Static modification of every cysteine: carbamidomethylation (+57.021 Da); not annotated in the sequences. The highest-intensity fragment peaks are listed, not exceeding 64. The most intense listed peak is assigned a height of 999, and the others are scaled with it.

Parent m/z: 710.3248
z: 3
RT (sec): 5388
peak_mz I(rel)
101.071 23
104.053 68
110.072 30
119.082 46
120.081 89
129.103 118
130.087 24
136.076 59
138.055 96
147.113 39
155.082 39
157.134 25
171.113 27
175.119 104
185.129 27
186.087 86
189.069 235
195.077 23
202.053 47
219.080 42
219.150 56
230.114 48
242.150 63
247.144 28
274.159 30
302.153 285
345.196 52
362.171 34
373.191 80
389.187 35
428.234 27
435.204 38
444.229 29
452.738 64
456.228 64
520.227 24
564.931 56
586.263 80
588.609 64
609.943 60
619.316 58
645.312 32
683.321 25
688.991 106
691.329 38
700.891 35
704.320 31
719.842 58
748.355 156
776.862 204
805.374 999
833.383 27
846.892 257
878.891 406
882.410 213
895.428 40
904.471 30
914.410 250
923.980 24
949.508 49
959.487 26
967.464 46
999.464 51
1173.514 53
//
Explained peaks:
175.119	y(1)
435.204	y(3)
904.471	y(7)
452.738	y(7)++
691.329	y(12)++
719.842	y(13)++
776.862	y(15)++
805.374	y(16)++
878.891	y(17)++
914.410	y(18)++
609.943	y(18)+++
999.464	y(20)++
189.069	b(2)
302.153	b(3)
373.191	b(4)
520.227	b(5)
444.229	y(7)-NH3++
846.892	y(17)-CH4SO++
882.410	y(18)-CH4SO++
967.464	y(20)-CH4SO++
456.228	b(5)-CH4SO
274.159	a(3)
345.196	a(4)
688.991	p-CH4SO+++
704.320	p-H2O+++
157.134	internal LA-CO
171.113	internal GL
185.129	internal LA
186.087	internal GGA
219.080	internal AM[Oxidation]
242.150	internal GLA
389.187	internal GLAM[Oxidation]
104.053	imm. M
120.081	imm. F
Rank 1: MGLAM[Oxidation]GGGGGASFDRAIEMER
Probability: 0.98
Modified residues: oxidation on M5
Chemical formula: C86H141N27O30S3
Calculated monoisotopic mass: 2127.9500 Da
Intensity explained: 74%
Backbone bonds with an ion: 11 of 20
Protein match: Heterogeneous nuclear ribonucleoprotein M (HNRNPM, P52272)
Location: 607-627
Neutral mass: 2127.953 Da
Residues whose order the peaks leave open: G10-D14, R15-E18, M19-E20

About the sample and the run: The sample was obtained from Homo sapiens. Sample conditions: strain: K562; material: nuclear fraction; extract: total protein; method: nanoLC-MS/MS Q Exactive Plus, data-dependent. Enzymatic digestion was performed using trypsin. The experiment used HCD for fragmentation.